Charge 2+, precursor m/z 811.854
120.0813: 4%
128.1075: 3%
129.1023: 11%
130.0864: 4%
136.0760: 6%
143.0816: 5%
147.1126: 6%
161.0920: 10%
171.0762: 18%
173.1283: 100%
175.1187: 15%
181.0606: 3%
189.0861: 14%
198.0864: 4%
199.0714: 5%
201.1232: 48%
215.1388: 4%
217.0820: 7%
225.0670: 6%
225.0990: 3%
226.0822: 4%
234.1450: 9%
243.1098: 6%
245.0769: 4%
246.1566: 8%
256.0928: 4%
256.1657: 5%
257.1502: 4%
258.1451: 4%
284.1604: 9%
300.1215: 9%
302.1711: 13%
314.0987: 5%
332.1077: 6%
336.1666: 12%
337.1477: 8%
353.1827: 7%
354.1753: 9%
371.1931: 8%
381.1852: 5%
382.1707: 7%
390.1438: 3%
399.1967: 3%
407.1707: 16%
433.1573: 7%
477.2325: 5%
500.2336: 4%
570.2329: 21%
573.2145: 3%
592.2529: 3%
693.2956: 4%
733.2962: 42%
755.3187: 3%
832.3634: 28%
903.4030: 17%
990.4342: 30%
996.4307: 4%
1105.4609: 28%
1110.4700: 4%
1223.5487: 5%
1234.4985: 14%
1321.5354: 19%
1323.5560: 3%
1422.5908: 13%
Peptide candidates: {"SLTSEDSAVYYC[+58.0055]AR": "highly likely, 90%"}
Precursor neutral mass: 1621.693 Da
Assignments:
| m/z | ion |
|---|---|
| 136.0760 | imm. Y |
| 161.0920 | int. TS-CO |
| 171.0762 | int. TS-H2O |
| 173.1283 | a2 |
| 175.1187 | y1 |
| 189.0861 | int. TS |
| 199.0714 | int. SE-H2O |
| 201.1232 | b2 |
| 215.1388 | int. LT |
| 217.0820 | int. SE |
| 245.0769 | int. ED |
| 246.1566 | y2 |
| 258.1451 | int. SAV |
| 284.1604 | b3-H2O |
| 302.1711 | b3 |
| 314.0987 | int. SED-H2O |
| 332.1077 | int. SED |
| 371.1931 | b4-H2O |
| 390.1438 | y3-NH3 |
| 407.1707 | y3 |
| 433.1573 | int. TSED |
| 500.2336 | b5-H2O |
| 570.2329 | y4 |
| 733.2962 | y5 |
| 832.3634 | y6 |
| 903.4030 | y7 |
| 990.4342 | y8 |
| 1105.4609 | y9 |
| 1234.4985 | y10 |
| 1321.5354 | y11 |
| 1422.5908 | y12 |

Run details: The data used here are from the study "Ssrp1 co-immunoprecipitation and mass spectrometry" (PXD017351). Material from Mus musculus was analysed. Recorded for this sample: strain: E14 embryonic stem cells; material: cells; treatment: bait: 3HA-Ssrp1; extract: anti-HA immunoprecipitation. The proteins were cleaved with trypsin. Instrument: Q Exactive, HCD.